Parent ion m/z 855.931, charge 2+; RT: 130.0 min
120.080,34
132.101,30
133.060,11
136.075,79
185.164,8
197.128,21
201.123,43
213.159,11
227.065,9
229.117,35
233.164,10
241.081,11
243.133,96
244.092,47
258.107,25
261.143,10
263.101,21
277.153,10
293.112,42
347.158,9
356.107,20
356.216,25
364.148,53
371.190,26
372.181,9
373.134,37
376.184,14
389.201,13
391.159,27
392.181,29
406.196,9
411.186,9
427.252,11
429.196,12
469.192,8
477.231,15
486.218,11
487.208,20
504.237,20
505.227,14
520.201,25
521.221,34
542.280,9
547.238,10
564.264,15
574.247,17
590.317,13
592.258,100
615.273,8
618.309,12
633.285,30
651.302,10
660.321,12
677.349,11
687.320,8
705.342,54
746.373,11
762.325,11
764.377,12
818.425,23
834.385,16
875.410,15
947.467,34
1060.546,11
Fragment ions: [(132.10, "y1"), (261.14, "y2"), (389.20, "y3"), (651.30, "y5"), (764.38, "y6"), (229.12, "b2"), (392.18, "b3"), (521.22, "b4"), (592.26, "b5"), (705.34, "b6"), (818.43, "b7"), (947.47, "b8"), (1060.55, "b9"), (243.13, "y2-H2O"), (371.19, "y3-H2O"), (486.22, "y4-H2O"), (633.29, "y5-H2O"), (746.37, "y6-H2O"), (875.41, "y7-H2O"), (574.25, "b5-H2O"), (201.12, "a2"), (564.26, "a5"), (677.35, "a6"), (244.09, "DQ internal"), (258.11, "QE internal"), (263.10, "FD internal"), (277.15, "LY internal"), (293.11, "YE internal"), (356.22, "ILE internal"), (364.15, "YEA internal"), (373.13, "DQE internal"), (376.18, "LFD internal"), (391.16, "FDQ internal"), (406.20, "LYE internal"), (427.25, "EAIL internal"), (477.23, "LYEA internal"), (505.23, "ELFD internal"), (520.20, "FDQE internal"), (120.08, "immonium F"), (136.08, "immonium Y")]
Candidates:
#1 DLYEAILELFDQEL - 99%
Modified residues: none
Chemical formula: C79H119N15O27
Monoisotopic mass: 1709.8400 Da
Matched intensity: 80%
Backbone bonds with an ion: 11 of 13
Neutral mass: 1709.847 Da

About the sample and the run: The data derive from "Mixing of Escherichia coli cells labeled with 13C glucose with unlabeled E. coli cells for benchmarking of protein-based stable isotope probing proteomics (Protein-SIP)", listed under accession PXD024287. In terms of species, the sample is from Escherichia coli. Experimental condition: strain: K-12; material: cell pellet; medium: M9 minimal medium with glucose. Digestion protease: trypsin. Tandem mass spectra were obtained on Q Exactive Plus by means of HCD fragmentation.